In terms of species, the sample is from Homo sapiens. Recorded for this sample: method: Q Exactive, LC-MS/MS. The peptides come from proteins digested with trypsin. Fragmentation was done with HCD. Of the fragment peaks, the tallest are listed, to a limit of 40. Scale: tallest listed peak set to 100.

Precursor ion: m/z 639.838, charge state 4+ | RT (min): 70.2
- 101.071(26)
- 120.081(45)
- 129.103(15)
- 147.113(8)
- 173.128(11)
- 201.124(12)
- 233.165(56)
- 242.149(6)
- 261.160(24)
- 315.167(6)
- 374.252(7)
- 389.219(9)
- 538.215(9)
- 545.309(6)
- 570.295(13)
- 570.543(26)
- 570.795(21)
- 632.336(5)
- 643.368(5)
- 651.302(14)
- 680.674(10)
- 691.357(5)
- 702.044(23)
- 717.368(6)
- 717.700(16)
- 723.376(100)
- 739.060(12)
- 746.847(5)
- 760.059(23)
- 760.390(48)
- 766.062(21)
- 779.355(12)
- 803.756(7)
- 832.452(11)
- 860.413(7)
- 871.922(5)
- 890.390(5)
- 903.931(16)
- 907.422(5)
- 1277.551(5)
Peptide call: FLQPGSPRKPPM(+15.99)DEKSLEEARK 90%
Modified residues: oxidation on M12 | Monoisotopic mass: 2555.3166 Da | From protein: Glutathione S-transferase A1 (GSTA1, P08263) | Residues: 197-218 | Protein's organism: Homo sapiens | Measured neutral mass: 2555.323 Da
Assignments:
101.071 immonium Q
120.081 immonium F
129.103 y1-H2O
147.113 y1
233.165 a2
242.149 internal LQ
261.160 b2
374.252 y3
389.219 b3
632.336 y5
723.376 y19+++
766.062 y20+++
803.756 y21+++
832.452 y7
Probable second peptide in the scan: ISNLKSPASDQQLM(+15.99)EDK [z=3] - b2 201.124, b3 315.167, y4 538.215, y5 651.302, y6 779.355, y7 907.422